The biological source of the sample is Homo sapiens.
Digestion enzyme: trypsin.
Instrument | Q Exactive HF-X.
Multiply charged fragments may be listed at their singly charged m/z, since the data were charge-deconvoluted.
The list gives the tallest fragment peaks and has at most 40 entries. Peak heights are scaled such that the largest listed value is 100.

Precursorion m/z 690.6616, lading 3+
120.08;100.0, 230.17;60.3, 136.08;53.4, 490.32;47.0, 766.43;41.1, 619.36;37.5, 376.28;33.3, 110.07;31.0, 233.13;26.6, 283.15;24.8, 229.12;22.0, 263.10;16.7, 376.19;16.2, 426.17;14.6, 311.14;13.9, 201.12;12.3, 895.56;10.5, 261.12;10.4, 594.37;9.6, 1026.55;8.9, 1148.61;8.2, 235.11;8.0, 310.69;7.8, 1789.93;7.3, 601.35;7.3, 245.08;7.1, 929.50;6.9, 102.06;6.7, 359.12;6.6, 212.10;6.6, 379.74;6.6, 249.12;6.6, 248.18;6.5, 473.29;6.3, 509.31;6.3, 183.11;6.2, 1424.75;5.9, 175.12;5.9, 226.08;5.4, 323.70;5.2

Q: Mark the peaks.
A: y1 at 376.28 | y2 at 490.32 | y3 at 619.36 | y4 at 766.43 | y5 at 929.50 | y6 at 1026.55 | b2 at 229.12 | b3 at 376.19 | y2-NH3 at 473.29 | y3-H2O at 601.35 | a2 at 201.12 | internal NP at 212.10 | internal PY-CO at 233.13 | internal DF-CO at 235.11 | internal DE at 245.08 | internal PY at 261.12 | internal DF at 263.10 | internal FY-CO at 283.15 | internal FY at 311.14 | internal DEN at 359.12 | internal DFY at 426.17 | imm(E) at 102.06 | imm(F) at 120.08 | imm(Y) at 136.08 | whole tag at 230.17

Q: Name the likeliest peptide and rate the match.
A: IDFYFDENPYFENK[TMT6plex]
Reliability: 0.99
Other possibilities: none close